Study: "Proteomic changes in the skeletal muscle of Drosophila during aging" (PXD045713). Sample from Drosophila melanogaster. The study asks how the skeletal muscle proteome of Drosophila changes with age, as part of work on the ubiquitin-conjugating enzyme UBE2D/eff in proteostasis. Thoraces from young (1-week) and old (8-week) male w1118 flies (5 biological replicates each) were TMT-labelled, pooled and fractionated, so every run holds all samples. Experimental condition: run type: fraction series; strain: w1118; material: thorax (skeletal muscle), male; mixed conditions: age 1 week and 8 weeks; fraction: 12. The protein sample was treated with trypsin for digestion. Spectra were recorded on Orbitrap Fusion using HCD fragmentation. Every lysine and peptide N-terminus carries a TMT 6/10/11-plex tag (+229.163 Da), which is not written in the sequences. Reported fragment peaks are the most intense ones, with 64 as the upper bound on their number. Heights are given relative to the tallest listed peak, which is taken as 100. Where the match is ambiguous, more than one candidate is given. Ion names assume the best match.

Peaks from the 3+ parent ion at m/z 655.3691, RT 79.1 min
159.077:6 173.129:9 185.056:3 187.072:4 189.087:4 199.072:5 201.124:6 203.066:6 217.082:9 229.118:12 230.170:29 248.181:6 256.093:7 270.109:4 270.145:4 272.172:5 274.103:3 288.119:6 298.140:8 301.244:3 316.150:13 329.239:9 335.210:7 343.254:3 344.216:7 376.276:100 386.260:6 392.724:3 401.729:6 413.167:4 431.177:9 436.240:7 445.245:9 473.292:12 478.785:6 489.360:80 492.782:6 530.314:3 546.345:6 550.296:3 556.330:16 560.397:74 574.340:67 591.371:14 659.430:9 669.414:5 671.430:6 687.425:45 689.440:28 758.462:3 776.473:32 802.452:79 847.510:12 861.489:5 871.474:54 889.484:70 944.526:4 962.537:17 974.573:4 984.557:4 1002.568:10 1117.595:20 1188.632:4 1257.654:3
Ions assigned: 159.077 is internal-AS, 173.129 is internal-SI-CO, 185.056 is internal-DS-H2O, 187.072 is internal-DA, 189.087 is internal-ST, 199.072 is internal-SE-H2O, 201.124 is internal-SI, 203.066 is internal-DS, 217.082 is internal-SE, 229.118 is internal-ID, 230.170 is whole tag, 256.093 is internal-DAS-H2O, 270.109 is internal-ASE-H2O, 274.103 is internal-DAS, 288.119 is internal-ASE, 298.140 is internal-IDS-H2O, 301.244 is a1, 316.150 is internal-IDS, 329.239 is b1, 376.276 is y1, 386.260 is b2, 431.177 is internal-DSID, 473.292 is b3, 489.360 is y2, 546.345 is a4, 556.330 is b4-H2O, 560.397 is y3, 574.340 is b4, 659.430 is a5, 669.414 is b5-H2O, 671.430 is y4-H2O, 687.425 is b5, 689.440 is y4, 758.462 is y5-H2O, 776.473 is y5, 802.452 is b6, 847.510 is y6, 861.489 is a7, 871.474 is b7-H2O, 889.484 is b7, 944.526 is y7-H2O, 962.537 is y7, 974.573 is a8, 984.557 is b8-H2O, 1002.568 is b8, 1117.595 is b9, 1188.632 is b10, 1257.654 is b11-H2O
Peptide: VGSTIDSIDASEALK - 99%
Modified residues: only the fixed ones; Molecular formula: C79[13C]8H148N18[15N]2O30; Theoretical neutral mass: 1963.0879 Da; Intensity explained: 91%; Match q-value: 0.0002; Measured neutral mass: 1963.085 Da